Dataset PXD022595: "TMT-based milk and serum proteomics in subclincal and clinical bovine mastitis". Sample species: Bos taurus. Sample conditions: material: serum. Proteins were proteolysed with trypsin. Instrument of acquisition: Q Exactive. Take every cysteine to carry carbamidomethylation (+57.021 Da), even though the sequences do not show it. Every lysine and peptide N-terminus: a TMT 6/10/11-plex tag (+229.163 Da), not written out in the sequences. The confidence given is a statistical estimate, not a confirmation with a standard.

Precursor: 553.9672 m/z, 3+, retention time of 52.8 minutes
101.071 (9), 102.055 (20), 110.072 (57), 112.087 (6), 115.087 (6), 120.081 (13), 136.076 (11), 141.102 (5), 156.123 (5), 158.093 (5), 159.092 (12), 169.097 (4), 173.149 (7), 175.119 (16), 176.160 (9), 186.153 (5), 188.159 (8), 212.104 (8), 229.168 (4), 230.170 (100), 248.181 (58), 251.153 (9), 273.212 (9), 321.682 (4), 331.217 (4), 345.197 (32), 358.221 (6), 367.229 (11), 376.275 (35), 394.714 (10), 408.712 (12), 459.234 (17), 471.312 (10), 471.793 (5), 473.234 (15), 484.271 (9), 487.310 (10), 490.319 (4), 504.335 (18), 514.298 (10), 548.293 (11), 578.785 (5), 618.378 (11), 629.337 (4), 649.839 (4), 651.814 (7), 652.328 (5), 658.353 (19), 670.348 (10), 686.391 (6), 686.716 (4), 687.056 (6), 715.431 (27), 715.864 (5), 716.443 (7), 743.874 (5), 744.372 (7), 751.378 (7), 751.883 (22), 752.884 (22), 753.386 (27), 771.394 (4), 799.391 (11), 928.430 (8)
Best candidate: N[+0.9840]RWEEPNQK
Reliability: secure
Molecular formula: C67[13C]8H116N18[15N]2O22
Calculated mass: 1658.8782 Da
Precursor error: +0.9 ppm
Matched intensity: 47%
Cleavages seen: 7 of 8
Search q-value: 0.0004
Residues the ladder does not order: W3-E4
Peak assignments:
101.071 9 imm(Q)
102.055 20 imm(E)
110.072 57 ?
112.087 6 imm(R-NH3)
115.087 6 ?
120.081 13 ?
136.076 11 ?
141.102 5 ?
156.123 5 ?
158.093 5 ?
159.092 12 imm(W)
169.097 4 ?
173.149 7 ?
175.119 16 ?
176.160 9 ?
186.153 5 ?
188.159 8 ?
212.104 8 ?
229.168 4 ?
230.170 100 cleaved tag
248.181 58 ?
251.153 9 b2++
273.212 9 ?
321.682 4 ?
331.217 4 ?
345.197 32 b1
358.221 6 y4++
367.229 11 ?
376.275 35 y1
394.714 10 ?
408.712 12 b4++
459.234 17 ?
471.312 10 ?
471.793 5 ?
473.234 15 b5++
484.271 9 b2-NH3
487.310 10 y2-NH3
490.319 4 ?
504.335 18 y2
514.298 10 ?
548.293 11 precursor-NH3+++
578.785 5 b7++
618.378 11 y3
629.337 4 ?
649.839 4 y8-NH3++
651.814 7 ?
652.328 5 ?
658.353 19 y8++
670.348 10 b3-NH3
686.391 6 ?
686.716 4 ?
687.056 6 ?
715.431 27 y4
715.864 5 ?
716.443 7 ?
743.874 5 ?
744.372 7 ?
751.378 7 ?
751.883 22 ?
752.884 22 ?
753.386 27 ?
771.394 4 ?
799.391 11 b4-NH3
928.430 8 b5-NH3